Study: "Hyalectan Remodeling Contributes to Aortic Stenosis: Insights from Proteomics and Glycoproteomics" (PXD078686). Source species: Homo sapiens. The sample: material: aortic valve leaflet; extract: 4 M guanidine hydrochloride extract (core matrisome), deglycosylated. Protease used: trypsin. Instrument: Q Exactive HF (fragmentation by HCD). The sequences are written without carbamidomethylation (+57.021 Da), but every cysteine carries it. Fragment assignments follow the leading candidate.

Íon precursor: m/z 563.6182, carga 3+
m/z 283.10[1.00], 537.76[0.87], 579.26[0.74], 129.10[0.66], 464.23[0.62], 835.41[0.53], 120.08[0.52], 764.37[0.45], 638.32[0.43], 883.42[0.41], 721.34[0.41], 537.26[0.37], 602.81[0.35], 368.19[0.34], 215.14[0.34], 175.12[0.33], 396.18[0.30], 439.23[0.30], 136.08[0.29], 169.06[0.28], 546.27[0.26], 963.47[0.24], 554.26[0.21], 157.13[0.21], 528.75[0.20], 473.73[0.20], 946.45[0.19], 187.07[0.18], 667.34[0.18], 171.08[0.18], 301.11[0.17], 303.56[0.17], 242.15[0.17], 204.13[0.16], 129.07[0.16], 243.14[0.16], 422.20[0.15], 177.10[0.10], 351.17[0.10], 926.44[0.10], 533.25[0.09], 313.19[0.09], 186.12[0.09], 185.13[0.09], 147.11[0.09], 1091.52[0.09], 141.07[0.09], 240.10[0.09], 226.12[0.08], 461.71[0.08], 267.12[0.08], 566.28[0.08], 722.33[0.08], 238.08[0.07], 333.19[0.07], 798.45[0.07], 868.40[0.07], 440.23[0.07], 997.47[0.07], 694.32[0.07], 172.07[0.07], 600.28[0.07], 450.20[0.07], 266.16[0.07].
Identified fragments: 175.12: y1, 333.19: y3, 464.23: y4, 579.26: y5, 764.37: y7, 835.41: y8, 963.47: y9, 1091.52: y10, 546.27: y10++, 602.81: y11++, 638.32: y12++, 187.07: b2, 301.11: b3, 946.45: y9-NH3, 473.73: y9-NH3++, 537.26: y10-H2O++, 537.76: y10-NH3++, 169.06: b2-H2O, 283.10: b3-H2O, 396.18: b4-H2O, 129.07: internal-AG, 157.13: internal-LA-CO, 172.07: internal-GN, 185.13: internal-LA, 186.12: internal-GK, 242.15: internal-IQ, 313.19: internal-AIQ
Leading candidate: EGNLAIQQAGKN[+0.9840]MSAR (99%)
Modifications: deamidation on N12; Formula: C68H117N23O25S; Calculated monoisotopic mass: 1687.8312 Da; Precursor mass error: +0.9 ppm; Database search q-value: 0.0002; Protein match: Procollagen C-endopeptidase enhancer 2 (PCOLCE2, Q9UKZ9); Position in protein: 344-359; Taxon: Homo sapiens; Observed mass: 1687.833 Da